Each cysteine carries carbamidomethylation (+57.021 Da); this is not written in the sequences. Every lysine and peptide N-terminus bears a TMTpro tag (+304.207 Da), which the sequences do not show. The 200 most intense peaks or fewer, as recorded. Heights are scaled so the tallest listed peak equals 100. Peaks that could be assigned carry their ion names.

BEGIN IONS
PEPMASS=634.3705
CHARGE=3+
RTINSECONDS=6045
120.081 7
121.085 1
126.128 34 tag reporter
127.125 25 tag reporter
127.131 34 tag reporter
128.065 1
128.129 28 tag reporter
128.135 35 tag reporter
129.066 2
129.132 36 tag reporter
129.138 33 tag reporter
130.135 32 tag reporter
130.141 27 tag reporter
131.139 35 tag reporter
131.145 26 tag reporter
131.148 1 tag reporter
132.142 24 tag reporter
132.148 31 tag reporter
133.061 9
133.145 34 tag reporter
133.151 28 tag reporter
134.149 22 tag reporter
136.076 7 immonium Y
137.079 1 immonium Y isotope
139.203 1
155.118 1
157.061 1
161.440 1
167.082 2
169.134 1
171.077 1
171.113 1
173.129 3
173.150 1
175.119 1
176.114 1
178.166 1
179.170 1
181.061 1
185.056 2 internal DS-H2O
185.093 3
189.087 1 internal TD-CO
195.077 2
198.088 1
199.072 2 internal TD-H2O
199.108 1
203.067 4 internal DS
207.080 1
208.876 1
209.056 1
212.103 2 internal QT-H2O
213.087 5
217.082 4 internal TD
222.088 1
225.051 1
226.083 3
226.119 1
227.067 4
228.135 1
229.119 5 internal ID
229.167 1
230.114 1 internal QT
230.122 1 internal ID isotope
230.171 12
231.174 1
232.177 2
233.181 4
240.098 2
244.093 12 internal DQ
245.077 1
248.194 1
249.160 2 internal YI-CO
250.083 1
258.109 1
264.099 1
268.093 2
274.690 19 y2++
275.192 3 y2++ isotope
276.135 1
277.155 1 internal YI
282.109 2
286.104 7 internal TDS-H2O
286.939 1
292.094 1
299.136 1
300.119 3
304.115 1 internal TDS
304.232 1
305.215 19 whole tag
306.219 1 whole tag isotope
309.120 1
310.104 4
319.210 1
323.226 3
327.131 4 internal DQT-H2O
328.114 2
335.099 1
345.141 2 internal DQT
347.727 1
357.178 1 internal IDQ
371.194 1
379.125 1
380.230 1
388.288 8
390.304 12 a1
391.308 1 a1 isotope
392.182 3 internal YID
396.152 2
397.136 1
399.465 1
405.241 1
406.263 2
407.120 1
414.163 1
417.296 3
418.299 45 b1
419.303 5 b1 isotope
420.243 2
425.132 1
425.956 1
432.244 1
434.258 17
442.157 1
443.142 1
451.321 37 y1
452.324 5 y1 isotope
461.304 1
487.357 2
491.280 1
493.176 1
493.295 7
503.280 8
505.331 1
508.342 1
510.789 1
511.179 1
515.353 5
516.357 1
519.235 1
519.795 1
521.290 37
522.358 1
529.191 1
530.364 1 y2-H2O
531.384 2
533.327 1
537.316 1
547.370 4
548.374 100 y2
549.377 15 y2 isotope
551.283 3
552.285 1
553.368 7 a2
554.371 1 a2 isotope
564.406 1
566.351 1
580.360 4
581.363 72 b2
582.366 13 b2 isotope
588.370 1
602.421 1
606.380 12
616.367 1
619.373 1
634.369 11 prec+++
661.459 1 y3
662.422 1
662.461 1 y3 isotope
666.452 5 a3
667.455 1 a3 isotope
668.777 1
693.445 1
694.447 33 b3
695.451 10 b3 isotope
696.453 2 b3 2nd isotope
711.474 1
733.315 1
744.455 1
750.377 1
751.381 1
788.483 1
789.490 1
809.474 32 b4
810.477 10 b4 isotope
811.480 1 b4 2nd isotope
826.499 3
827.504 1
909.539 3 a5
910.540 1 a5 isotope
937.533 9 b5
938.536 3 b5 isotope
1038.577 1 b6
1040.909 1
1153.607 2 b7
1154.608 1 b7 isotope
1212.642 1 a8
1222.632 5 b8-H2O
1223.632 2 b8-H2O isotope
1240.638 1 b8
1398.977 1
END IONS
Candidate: LYIDQTDSIPK - 0.99
Modifications: only the fixed ones
Formula: C74[13C]14H143N15[15N]4O26
Monoisotopic mass: 1900.0803 Da
Error: +4.9 ppm
From protein: Vascular cell adhesion protein 1 (Vcam1, P29534)
Species: Rattus norvegicus
Precursor neutral mass: 1900.090 Da

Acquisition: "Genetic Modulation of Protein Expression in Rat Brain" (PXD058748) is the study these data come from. This one is from Rattus norvegicus. The sample: material: whole brain. Proteins were digested with trypsin. Instrument = Orbitrap Fusion; fragmentation = HCD.